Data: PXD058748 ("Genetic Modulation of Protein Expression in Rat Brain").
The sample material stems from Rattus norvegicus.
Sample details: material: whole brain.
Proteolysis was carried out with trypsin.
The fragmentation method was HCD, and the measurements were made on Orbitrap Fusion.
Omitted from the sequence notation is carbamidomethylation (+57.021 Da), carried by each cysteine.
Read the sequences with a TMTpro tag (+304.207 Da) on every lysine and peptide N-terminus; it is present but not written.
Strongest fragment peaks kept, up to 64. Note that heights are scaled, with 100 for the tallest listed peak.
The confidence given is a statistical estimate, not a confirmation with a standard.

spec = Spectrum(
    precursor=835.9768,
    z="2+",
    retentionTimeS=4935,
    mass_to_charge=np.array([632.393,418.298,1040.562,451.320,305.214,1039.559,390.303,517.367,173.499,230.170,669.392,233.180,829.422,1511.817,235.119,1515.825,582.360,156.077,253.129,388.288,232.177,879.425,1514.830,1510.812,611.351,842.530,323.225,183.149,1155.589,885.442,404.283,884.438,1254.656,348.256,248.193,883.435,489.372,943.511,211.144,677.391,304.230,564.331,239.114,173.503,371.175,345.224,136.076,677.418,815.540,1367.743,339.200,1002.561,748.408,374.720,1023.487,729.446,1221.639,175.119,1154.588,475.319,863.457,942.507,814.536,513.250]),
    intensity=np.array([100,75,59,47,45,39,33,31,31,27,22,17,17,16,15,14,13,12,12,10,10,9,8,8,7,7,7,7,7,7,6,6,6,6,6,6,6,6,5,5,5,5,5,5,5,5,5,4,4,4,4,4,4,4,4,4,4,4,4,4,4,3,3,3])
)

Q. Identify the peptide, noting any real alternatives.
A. LVDPLCSMK - 0.99

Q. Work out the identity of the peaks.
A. 451.320: y1, 582.360: y2, 669.392: y3, 829.422: y4, 942.507: y5, 1039.559: y6, 1154.588: y7, 418.298: b1, 517.367: b2, 632.393: b3, 729.446: b4, 842.530: b5, 1002.561: b6, 390.303: a1, 489.372: a2, 814.536: a5, 183.149: int. PL-CO, 211.144: int. PL, 371.175: int. PLC, 305.214: intact tag

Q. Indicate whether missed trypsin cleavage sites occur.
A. No missed cleavages.

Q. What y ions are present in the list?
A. y1, y2, y3, y4, y5, y6 and y7.

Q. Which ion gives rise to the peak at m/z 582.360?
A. For m/z 582.360, the assignment is y2: the last 2 residues (MK), charge 1+.